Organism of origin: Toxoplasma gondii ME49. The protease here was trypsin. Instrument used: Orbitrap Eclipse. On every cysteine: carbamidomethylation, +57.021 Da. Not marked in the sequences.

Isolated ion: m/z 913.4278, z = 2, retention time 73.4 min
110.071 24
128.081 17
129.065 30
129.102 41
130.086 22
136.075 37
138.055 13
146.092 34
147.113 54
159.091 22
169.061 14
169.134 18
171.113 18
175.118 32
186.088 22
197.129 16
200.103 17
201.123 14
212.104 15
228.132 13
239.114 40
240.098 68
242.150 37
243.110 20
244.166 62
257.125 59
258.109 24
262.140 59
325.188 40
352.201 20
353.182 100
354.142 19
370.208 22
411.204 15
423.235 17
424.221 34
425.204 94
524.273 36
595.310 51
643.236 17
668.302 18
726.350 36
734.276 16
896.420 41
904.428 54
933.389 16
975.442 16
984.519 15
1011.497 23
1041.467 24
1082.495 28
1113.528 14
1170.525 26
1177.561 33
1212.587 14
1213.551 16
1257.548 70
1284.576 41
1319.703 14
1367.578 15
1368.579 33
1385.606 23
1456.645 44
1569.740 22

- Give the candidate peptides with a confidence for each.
  1) QQLAQSEEWMAVYDK [confident]

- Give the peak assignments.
  129.102 (y1-H2O); 130.086 (y1-NH3); 136.075 (immonium Y); 147.113 (y1); 159.091 (immonium W); 171.113 (int AV); 200.103 (int AQ); 239.114 (b2-H2O); 240.098 (b2-NH3); 242.150 (int QL); 257.125 (b2); 262.140 (y2); 352.201 (b3-H2O); 353.182 (b3-NH3); 370.208 (b3); 423.235 (b4-H2O); 424.221 (b4-NH3); 425.204 (y3); 524.273 (y4); 595.310 (y5); 726.350 (y6); 896.420 (b8-H2O); 904.428 (precursor-H2O++); 1041.467 (y8); 1082.495 (b9-H2O); 1170.525 (y9); 1257.548 (y10); 1284.576 (b11-H2O); 1368.579 (y11-NH3); 1385.606 (y11); 1456.645 (y12); 1569.740 (y13)

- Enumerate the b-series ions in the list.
  b2 and b3.

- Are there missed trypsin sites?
  Zero missed sites.

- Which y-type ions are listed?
  y1, y2, y3, y4, y5, y6, y8, y9, y10, y11, y12 and y13.

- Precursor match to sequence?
  Compared with the calculated m/z (913.4249), the error amounts to +3.2 ppm.